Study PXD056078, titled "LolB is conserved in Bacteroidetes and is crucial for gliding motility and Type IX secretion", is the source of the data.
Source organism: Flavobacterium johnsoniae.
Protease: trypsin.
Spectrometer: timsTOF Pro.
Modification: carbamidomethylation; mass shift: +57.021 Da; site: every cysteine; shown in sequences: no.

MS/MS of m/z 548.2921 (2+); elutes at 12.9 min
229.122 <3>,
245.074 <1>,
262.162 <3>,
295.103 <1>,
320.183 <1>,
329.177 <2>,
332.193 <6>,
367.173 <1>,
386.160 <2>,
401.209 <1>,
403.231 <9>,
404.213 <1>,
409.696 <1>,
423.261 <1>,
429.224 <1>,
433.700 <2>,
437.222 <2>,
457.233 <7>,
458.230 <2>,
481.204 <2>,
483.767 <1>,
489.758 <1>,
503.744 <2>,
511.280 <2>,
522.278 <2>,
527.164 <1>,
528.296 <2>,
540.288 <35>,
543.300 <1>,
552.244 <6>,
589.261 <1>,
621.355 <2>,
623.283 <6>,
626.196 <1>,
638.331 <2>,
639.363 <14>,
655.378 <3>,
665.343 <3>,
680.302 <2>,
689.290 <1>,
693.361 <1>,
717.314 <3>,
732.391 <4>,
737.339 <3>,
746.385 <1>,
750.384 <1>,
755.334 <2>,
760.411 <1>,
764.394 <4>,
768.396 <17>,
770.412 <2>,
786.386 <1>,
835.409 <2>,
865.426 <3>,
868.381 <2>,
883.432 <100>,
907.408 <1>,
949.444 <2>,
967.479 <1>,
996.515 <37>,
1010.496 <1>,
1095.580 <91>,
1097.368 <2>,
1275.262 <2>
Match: VIDEVHAAGGK (confidence 99%)
Modifications: none
Elemental formula: C47H78N14O16
Calculated mass: 1094.5720 Da
Error: -2.2 ppm
Cleavages seen: 7 of 10
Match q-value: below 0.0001
Organism: Flavobacterium johnsoniae
Measured neutral mass: 1094.570 Da
Fragment ions: y7^2 320.183 | y4 332.193 | y5 403.231 | y9-NH3^2 433.700 | b4 457.233 | int(DEVH) 481.204 | y10-H2O^2 489.758 | y6 540.288 | y7 639.363 | b6 693.361 | b7-H2O 746.385 | y8-H2O 750.384 | b7 764.394 | y8 768.396 | y9-H2O 865.426 | y9 883.432 | y10 996.515 | precursor 1095.580